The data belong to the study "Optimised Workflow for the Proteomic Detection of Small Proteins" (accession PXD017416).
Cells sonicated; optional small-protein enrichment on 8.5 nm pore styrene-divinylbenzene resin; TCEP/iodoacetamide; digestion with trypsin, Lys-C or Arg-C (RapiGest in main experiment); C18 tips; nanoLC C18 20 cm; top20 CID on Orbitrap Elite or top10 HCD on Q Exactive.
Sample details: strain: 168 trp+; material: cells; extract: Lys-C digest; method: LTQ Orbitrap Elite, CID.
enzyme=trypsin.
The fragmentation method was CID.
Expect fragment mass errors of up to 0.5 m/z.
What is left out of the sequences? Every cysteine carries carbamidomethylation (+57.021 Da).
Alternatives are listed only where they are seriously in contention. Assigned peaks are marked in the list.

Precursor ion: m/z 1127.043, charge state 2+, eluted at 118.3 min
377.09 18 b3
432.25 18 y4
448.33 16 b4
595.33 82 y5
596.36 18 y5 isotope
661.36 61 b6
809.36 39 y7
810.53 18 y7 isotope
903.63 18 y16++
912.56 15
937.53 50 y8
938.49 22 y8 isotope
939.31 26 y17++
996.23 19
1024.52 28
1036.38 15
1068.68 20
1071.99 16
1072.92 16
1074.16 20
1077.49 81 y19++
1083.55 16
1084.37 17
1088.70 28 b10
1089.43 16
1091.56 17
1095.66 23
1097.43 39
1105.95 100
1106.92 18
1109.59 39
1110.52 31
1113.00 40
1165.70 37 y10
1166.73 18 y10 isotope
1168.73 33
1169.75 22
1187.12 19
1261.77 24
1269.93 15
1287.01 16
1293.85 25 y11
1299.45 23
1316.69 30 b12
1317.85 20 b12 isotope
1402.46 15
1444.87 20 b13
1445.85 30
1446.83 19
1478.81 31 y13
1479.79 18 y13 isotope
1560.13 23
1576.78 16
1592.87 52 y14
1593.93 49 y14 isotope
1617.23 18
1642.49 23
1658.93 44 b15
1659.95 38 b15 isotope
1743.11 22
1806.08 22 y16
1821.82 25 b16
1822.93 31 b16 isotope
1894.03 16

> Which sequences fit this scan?
1. [+43.0058]-GYLANVNGQQDIQDVYADVK 85%

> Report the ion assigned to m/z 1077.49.
The ion y19++ accounts for m/z 1077.49: the last 19 residues (YLANVNGQQDIQDVYADVK), charge 2+.

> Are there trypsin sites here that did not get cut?
None were missed.

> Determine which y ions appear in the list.
y4, y5, y7, y8, y10, y11, y13, y14, y16, y17 and y19.

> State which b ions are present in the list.
b3, b4, b6, b10, b12, b13, b15 and b16.